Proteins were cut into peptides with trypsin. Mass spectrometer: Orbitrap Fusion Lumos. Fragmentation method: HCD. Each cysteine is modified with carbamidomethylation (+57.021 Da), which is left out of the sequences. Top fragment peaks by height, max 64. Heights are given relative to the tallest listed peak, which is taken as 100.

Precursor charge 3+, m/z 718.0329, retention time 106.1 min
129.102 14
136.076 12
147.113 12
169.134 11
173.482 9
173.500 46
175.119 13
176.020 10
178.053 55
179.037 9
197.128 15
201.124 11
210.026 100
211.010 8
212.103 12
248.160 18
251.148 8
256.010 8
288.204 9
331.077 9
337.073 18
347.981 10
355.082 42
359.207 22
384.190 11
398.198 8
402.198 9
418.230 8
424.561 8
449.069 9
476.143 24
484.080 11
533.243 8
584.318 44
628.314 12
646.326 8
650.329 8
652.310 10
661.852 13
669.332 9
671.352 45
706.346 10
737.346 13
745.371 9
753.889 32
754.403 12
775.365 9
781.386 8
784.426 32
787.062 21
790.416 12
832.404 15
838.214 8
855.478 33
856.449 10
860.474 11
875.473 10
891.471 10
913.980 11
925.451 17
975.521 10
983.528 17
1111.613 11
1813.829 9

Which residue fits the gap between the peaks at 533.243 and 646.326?
Taking the difference yields 113.083, in agreement with leucine or isoleucine (L/I), residue mass 113.084.

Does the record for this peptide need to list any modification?
Negative.

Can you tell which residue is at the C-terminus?
It is arginine (R).

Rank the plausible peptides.
MSGGSLIPSPNQQALSPQPSR - 99%

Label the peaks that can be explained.
y1 at 175.119 | y3 at 359.207 | b6 at 533.243 | y5 at 584.318 | b7-18 at 628.314 | b7 at 646.326 | int(PSPNQQ) at 652.310 | y12^2+ at 661.852 | y6 at 671.352 | y14-17^2+ at 745.371 | y14^2+ at 753.889 | y7 at 784.426 | y8 at 855.478 | y9 at 983.528 | y10 at 1111.613